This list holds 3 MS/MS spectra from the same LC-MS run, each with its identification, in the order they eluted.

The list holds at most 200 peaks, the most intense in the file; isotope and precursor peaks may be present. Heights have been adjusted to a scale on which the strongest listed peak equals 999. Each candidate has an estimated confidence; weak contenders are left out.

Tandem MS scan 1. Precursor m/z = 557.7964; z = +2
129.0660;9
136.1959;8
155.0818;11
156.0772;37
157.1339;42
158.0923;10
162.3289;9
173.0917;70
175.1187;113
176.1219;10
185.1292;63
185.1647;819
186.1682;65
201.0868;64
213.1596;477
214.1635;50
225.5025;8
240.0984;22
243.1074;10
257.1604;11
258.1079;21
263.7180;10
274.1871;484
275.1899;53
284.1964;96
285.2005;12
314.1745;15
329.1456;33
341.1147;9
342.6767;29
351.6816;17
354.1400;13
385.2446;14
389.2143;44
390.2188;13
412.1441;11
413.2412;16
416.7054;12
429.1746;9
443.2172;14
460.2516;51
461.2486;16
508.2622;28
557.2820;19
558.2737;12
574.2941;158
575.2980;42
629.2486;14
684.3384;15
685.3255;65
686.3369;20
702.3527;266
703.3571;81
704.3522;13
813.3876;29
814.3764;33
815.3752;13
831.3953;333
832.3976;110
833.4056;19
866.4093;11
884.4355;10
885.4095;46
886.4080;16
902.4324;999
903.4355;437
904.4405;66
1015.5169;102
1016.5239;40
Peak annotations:
| m/z | ion |
|---|---|
| 175.1187 | y1 +R |
| 274.1871 | y2 +V |
| 389.2143 | y3 +D |
| 460.2516 | y4 +A |
| 574.2941 | y5 +N |
| 702.3527 | y6 +Q |
| 351.6816 | y6++ |
| 831.3953 | y7 +E |
| 902.4324 | y8 +A |
| 1015.5169 | y9 +L |
| 508.2622 | y9++ |
| 213.1596 | b2 +VL |
| 284.1964 | b3 +A |
| 413.2412 | b4 +E |
| 158.0923 | y1-NH3 |
| 257.1604 | y2-NH3 |
| 684.3384 | y6-H2O |
| 685.3255 | y6-NH3 |
| 342.6767 | y6-H2O++ |
| 813.3876 | y7-H2O |
| 814.3764 | y7-NH3 |
| 885.4095 | y8-NH3 |
| 185.1647 | a2 |
| 385.2446 | a4 |
| 157.1339 | int(LA-CO) |
| 173.0917 | int(AE-CO) |
| 185.1292 | int(LA) |
| 201.0868 | int(AE) |
| 240.0984 | int(EQ-H2O) |
| 243.1074 | int(QN) |
| 258.1079 | int(EQ) |
| 329.1456 | int(AEQ) |
| 429.1746 | int(QNAD) |
| 176.1219 | y1 M+1 |
| 186.1682 | a2 M+1 |
| 214.1635 | b2 M+1 |
| 275.1899 | y2 M+1 |
| 285.2005 | b3 M+1 |
| 390.2188 | y3 M+1 |
| 575.2980 | y5 M+1 |
| 703.3571 | y6 M+1 |
| 815.3752 | y7-NH3 M+1 |
| 832.3976 | y7 M+1 |
| 833.4056 | y7 M+2 |
| 886.4080 | y8-NH3 M+1 |
| 903.4355 | y8 M+1 |
| 904.4405 | y8 M+2 |
| 1016.5239 | y9 M+1 |
First choice: VLAEQNADVR - 99%
Precursor mass error: +0.4 ppm; Neutral mass: 1113.578 Da

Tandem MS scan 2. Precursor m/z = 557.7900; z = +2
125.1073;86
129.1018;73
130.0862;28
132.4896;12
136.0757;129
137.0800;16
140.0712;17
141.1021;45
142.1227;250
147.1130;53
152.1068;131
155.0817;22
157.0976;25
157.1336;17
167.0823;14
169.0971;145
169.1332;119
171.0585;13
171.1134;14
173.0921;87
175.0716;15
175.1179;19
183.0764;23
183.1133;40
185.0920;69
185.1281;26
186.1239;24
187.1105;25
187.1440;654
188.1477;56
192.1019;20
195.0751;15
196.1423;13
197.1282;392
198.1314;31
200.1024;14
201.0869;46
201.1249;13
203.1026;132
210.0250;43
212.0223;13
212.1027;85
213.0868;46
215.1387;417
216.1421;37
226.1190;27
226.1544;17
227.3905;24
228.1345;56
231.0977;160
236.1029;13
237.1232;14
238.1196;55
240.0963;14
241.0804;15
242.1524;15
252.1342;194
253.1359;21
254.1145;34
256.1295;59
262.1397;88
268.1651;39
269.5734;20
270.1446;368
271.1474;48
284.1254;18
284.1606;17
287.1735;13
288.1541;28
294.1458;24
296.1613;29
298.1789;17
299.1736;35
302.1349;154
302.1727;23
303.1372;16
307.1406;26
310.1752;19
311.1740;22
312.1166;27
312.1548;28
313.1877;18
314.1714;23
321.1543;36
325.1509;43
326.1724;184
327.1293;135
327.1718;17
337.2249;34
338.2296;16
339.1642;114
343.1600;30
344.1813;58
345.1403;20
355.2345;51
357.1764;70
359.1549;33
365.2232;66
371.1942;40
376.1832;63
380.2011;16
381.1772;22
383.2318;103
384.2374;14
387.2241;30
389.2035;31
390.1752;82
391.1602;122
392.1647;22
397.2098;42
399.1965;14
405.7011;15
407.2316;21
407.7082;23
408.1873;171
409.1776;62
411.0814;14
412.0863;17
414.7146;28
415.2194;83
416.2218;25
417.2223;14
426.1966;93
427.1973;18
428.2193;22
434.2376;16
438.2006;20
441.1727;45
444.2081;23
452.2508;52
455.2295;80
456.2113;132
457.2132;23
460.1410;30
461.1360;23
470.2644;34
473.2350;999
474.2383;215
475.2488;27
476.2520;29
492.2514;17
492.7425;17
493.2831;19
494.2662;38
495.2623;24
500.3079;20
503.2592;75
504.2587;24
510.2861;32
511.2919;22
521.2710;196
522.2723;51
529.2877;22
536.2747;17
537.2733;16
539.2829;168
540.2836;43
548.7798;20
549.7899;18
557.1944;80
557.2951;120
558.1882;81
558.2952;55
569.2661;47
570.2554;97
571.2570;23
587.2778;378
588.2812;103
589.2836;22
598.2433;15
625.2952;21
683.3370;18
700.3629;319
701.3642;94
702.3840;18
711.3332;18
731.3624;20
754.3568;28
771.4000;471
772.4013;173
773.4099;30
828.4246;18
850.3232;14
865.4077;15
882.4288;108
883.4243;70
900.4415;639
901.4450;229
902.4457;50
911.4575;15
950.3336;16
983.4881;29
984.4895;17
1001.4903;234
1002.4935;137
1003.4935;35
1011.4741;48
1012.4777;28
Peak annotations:
| m/z | ion |
|---|---|
| 147.1130 | y1 +K |
| 262.1397 | y2 +D |
| 376.1832 | y3 +N |
| 473.2350 | y4 +P |
| 587.2778 | y5 +N |
| 294.1458 | y5++ |
| 700.3629 | y6 +L |
| 771.4000 | y7 +A |
| 900.4415 | y8 +E |
| 1001.4903 | y9 +T |
| 215.1387 | b2 +LT |
| 344.1813 | b3 +E |
| 415.2194 | b4 +A |
| 129.1018 | y1-H2O |
| 130.0862 | y1-NH3 |
| 359.1549 | y3-NH3 |
| 455.2295 | y4-H2O |
| 456.2113 | y4-NH3 |
| 569.2661 | y5-H2O |
| 570.2554 | y5-NH3 |
| 683.3370 | y6-NH3 |
| 882.4288 | y8-H2O |
| 983.4881 | y9-H2O |
| 197.1282 | b2-H2O |
| 326.1724 | b3-H2O |
| 397.2098 | b4-H2O |
| 187.1440 | a2 |
| 387.2241 | a4 |
| 548.7798 | parent-H2O++ |
| 157.1336 | int(AL-CO) |
| 173.0921 | int(EA-CO) |
| 183.0764 | int(EA-H2O) |
| 185.1281 | int(AL) |
| 201.0869 | int(EA) |
| 203.1026 | int(TE-CO) |
| 212.1027 | int(NP) |
| 213.0868 | int(TE-H2O) |
| 228.1345 | int(LN) |
| 231.0977 | int(TE) |
| 284.1254 | int(TEA-H2O) |
| 296.1613 | int(EAL-H2O) |
| 299.1736 | int(ALN) |
| 302.1349 | int(TEA) |
| 314.1714 | int(EAL) |
| 327.1293 | int(PND) |
| 441.1727 | int(NPND) |
| 188.1477 | a2 M+1 |
| 198.1314 | b2-H2O M+1 |
| 216.1421 | b2 M+1 |
| 303.1372 | int(TEA) M+1 |
| 416.2218 | b4 M+1 |
| 417.2223 | b4 M+2 |
| 457.2132 | y4-NH3 M+1 |
| 474.2383 | y4 M+1 |
| 571.2570 | y5-NH3 M+1 |
| 588.2812 | y5 M+1 |
| 589.2836 | y5 M+2 |
| 701.3642 | y6 M+1 |
| 772.4013 | y7 M+1 |
| 773.4099 | y7 M+2 |
| 883.4243 | y8-H2O M+1 |
| 901.4450 | y8 M+1 |
| 902.4457 | y8 M+2 |
| 984.4895 | y9-H2O M+1 |
| 1002.4935 | y9 M+1 |
| 1003.4935 | y9 M+2 |
First choice: LTEALNPNDK - 99%
Precursor mass error: -1.0 ppm; Neutral mass: 1113.565 Da

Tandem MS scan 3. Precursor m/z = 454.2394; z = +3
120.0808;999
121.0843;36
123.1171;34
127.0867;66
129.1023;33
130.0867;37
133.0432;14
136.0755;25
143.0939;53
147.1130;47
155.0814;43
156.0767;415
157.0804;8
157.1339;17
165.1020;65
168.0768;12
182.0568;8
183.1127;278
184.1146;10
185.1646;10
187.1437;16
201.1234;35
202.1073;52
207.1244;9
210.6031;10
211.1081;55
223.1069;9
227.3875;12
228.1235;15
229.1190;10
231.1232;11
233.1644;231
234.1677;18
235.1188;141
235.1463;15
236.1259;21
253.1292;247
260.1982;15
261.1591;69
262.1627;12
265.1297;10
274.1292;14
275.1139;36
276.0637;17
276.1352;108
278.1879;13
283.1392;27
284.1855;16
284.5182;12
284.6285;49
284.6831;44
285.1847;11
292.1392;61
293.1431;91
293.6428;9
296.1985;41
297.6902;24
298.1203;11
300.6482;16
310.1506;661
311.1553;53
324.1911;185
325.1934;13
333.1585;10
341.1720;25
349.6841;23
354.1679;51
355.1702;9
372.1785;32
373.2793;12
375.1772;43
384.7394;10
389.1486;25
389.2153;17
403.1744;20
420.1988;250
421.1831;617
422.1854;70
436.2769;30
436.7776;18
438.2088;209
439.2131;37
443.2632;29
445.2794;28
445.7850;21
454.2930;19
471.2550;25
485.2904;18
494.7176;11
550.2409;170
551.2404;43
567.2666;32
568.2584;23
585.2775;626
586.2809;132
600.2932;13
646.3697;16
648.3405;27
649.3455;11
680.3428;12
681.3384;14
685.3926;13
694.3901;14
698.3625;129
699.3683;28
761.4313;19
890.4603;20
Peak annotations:
| m/z | ion |
|---|---|
| 147.1130 | y1 +K |
| 260.1982 | y2 +L |
| 373.2793 | y3 +L |
| 187.1437 | y3++ |
| 648.3405 | y5 +C(cam)D |
| 761.4313 | y6 +L |
| 890.4603 | y7 +E |
| 235.1188 | b2 +HP |
| 372.1785 | b3 +H |
| 471.2550 | b4 +V |
| 236.1259 | b4++ |
| 600.2932 | b5 +E |
| 300.6482 | b5++ |
| 494.7176 | b8++ +LC(cam)D |
| 129.1023 | y1-H2O |
| 130.0867 | y1-NH3 |
| 354.1679 | b3-H2O |
| 207.1244 | a2 |
| 133.0432 | immonium C(cam) |
| 355.1702 | b3-H2O M+1 |
| 649.3455 | y5 M+1 |
First choice: HPHVELC(cam)DLLK - 90%
Precursor mass error: -0.4 ppm; Neutral mass: 1359.696 Da

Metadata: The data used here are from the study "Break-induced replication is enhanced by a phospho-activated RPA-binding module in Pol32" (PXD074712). The study's record names Escherichia coli and Saccharomyces cerevisiae. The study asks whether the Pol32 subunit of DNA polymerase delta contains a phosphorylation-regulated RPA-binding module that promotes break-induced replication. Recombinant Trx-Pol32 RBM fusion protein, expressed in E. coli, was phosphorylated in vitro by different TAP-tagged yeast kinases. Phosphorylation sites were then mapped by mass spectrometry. Sample conditions: material: recombinant Trx-Pol32 RBM (aa 248-264) fusion protein expressed in E. coli; treatment: in vitro kinase reaction with TAP-tagged Cdc7. Enzymatic digestion was performed using trypsin. The fragmentation method was HCD, and the measurements were made on Orbitrap Exploris 480.